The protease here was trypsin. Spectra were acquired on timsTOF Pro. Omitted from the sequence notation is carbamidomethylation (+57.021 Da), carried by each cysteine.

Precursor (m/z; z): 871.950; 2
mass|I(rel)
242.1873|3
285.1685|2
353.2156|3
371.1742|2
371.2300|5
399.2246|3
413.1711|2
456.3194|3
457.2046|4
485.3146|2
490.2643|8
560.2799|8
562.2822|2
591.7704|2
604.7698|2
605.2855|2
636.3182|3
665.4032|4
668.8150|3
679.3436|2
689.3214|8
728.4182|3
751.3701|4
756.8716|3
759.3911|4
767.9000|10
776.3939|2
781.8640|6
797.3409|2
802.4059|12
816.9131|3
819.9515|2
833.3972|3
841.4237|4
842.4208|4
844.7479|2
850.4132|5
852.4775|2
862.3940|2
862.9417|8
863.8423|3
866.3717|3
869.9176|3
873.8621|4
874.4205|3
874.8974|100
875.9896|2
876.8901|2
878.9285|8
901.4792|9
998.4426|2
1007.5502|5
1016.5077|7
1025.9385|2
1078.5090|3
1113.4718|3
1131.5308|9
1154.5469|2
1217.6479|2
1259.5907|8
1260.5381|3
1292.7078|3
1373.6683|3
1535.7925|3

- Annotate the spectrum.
  b2	242.1873
y2-H2O	285.1685
b3-H2O	353.2156
b3	371.2300
y4	560.2799
y5	689.3214
y12++	751.3701
b13-NH3++	776.3939
y6	802.4059
b7	842.4208
p-H2O++	862.9417
y7	901.4792
y8	1016.5077
y9	1131.5308
y10	1259.5907

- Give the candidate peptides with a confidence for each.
  * LKEIQDDVLEQEQR: high, 99%

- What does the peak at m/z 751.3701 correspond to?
  Assignment for m/z 751.3701: y12++, i.e. the last 12 residues (EIQDDVLEQEQR), charge 2+.

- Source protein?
  Dynein heavy chain (EDS130_LOCUS22471, A0A814SMC1, Adineta ricciae), residues 1588 to 1601; number of other genes with the same peptide: 1.

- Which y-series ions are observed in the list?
  y4, y5, y6, y7, y8, y9, y10 and y12.

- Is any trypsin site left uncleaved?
  Number missed: 1, directly after K2.